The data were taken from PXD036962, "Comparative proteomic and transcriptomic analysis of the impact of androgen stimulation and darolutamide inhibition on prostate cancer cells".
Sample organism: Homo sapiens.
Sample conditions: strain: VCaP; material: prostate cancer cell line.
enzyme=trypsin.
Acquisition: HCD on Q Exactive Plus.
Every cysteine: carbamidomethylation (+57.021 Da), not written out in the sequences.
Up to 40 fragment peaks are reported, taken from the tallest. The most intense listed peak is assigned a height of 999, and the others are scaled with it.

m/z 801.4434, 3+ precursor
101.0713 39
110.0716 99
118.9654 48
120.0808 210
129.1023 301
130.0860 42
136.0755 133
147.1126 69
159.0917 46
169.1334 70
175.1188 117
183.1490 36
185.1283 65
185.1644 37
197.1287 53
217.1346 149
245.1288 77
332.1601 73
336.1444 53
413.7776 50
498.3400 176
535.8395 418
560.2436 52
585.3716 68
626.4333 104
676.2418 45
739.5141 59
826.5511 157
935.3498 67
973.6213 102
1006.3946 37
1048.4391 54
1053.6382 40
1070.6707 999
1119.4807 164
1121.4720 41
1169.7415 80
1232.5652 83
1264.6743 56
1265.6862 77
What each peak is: {"175.1188": "y1 +R", "498.3400": "y4 +PLL", "626.4333": "y5 +K", "739.5141": "y6 +I", "826.5511": "y7 +S", "413.7776": "y7²⁺", "973.6213": "y8 +F", "1070.6707": "y9 +P", "535.8395": "y9²⁺", "1169.7415": "y10 +V", "585.3716": "y10²⁺", "1053.6382": "y9-NH3", "169.1334": "internal VP-CO", "185.1283": "internal AL", "197.1287": "internal VP", "217.1346": "internal PF-CO", "245.1288": "internal PF", "332.1601": "internal PFS", "120.0808": "F immonium"}
First choice: CIKDCTSALALVPFSIKPLLR [90%]
Mods: only the fixed ones
Calculated mass: 2401.3225 Da
Precursor error: -5.9 ppm
Cleavages seen: 8 of 20
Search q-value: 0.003
Source protein: Mitochondrial import receptor subunit TOM34 (TOMM34, Q15785)
Protein positions: 70-90
Taxon: Homo sapiens
Order taken from the database: C1-L11, P18-L20